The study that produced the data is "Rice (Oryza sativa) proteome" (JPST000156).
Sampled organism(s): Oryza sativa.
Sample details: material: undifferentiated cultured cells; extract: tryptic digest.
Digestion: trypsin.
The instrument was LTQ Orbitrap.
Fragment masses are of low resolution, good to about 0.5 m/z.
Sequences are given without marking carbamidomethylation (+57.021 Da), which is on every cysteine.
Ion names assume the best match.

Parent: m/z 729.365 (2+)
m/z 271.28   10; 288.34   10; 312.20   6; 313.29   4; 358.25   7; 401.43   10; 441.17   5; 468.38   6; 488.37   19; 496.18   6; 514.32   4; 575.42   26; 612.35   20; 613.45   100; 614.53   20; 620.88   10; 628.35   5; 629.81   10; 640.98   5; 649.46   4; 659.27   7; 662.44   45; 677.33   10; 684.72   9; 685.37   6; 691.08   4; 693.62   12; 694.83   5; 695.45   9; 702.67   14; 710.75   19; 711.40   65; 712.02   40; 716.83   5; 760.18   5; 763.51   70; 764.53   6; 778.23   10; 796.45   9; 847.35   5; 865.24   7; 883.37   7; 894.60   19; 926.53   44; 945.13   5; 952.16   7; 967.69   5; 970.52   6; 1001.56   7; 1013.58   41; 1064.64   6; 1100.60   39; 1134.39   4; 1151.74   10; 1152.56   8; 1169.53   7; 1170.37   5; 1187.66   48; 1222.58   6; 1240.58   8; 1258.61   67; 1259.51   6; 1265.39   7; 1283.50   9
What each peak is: y2 +LR at 288.34 | y3 +I at 401.43 | y4 +S at 488.37 | y5 +S at 575.42 | y6 +S at 662.44 | y7 +T at 763.51 | y8 +Y at 926.53 | y9 +S at 1013.58 | y10 +S at 1100.60 | y11 +S at 1187.66 | y12 +A at 1258.61 | y12^2 at 629.81 | b4 at 358.25 | b7 +SSY at 695.45 | b8 +T at 796.45 | b9 +S at 883.37 | b10 +S at 970.52 | y12-H2O at 1240.58 | y12-H2O^2 at 620.88 | b6-H2O at 514.32 | b7-H2O at 677.33 | b3 or y2-NH3 at 271.28 | y7 13C at 764.53 | y12 13C at 1259.51
Candidate: AQASSSYTSSSILR
Match probability: 0.99
Calculated mass: 1456.7158 Da; Matched intensity: 51%; Bonds covered: 11 of 13; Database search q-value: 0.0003; Protein: Acetyl-CoA carboxylase 1 (ACC1, Q8S6N5); Location: 1343-1356; Protein's organism: Oryza sativa; Stretches of unproven order: A1-Q2, L13-R14